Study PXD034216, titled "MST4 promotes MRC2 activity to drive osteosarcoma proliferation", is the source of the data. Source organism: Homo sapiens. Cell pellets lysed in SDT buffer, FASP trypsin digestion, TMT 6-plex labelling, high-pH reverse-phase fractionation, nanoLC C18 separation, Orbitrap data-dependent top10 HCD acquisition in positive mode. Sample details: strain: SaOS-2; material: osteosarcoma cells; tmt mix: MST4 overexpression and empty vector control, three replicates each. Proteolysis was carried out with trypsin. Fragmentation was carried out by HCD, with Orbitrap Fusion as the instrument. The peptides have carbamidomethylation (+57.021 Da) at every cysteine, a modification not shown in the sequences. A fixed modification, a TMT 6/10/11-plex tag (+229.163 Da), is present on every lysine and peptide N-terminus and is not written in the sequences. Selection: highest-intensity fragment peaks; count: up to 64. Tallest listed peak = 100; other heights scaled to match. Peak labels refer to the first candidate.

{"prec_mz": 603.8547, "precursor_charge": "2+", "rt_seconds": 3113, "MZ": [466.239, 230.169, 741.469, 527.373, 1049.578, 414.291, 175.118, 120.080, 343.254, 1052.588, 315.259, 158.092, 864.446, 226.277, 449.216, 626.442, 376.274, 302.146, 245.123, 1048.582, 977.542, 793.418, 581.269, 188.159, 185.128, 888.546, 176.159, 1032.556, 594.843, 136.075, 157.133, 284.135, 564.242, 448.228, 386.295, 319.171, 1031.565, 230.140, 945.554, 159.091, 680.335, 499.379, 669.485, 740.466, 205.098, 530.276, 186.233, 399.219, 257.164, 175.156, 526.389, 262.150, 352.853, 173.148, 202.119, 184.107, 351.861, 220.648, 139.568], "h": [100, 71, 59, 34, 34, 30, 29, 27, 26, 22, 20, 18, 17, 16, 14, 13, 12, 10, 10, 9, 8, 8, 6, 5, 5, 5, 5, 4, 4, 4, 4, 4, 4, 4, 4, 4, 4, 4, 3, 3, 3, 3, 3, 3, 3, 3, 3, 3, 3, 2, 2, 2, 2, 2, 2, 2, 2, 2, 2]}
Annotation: Imm-F = 120.080, int(AL-CO) = 157.133, y1-NH3 = 158.092, y1 = 175.118, int(AL) = 185.128, int(FG) = 205.098, whole tag = 230.169, y2-NH3 = 245.123, y2 = 262.150, y3-NH3 = 302.146, a1 = 315.259, y3 = 319.171, b1 = 343.254, a2 = 386.295, b2 = 414.291, y4-H2O = 448.228, y4-NH3 = 449.216, y4 = 466.239, a3 = 499.379, b3 = 527.373, y5-NH3 = 564.242, y5 = 581.269, precursor-H2O++ = 594.843, b4 = 626.442, y6 = 680.335, b5 = 741.469, y7 = 793.418, y8 = 864.446, b6 = 888.546, b7 = 945.554
Candidates:
1. LALVDFGSR, 0.99
Mods: only the fixed ones
Chemical formula: C52[13C]4H92N13[15N]O15
Monoisotopic mass: 1205.6971 Da
Mass error: -1.9 ppm
Share of listed intensity explained: 76%
Bonds covered: 8 of 8
From protein: Glutamyl-tRNA(Gln) amidotransferase subunit C, mitochondrial (GATC, O43716)
Residues the ladder does not order: none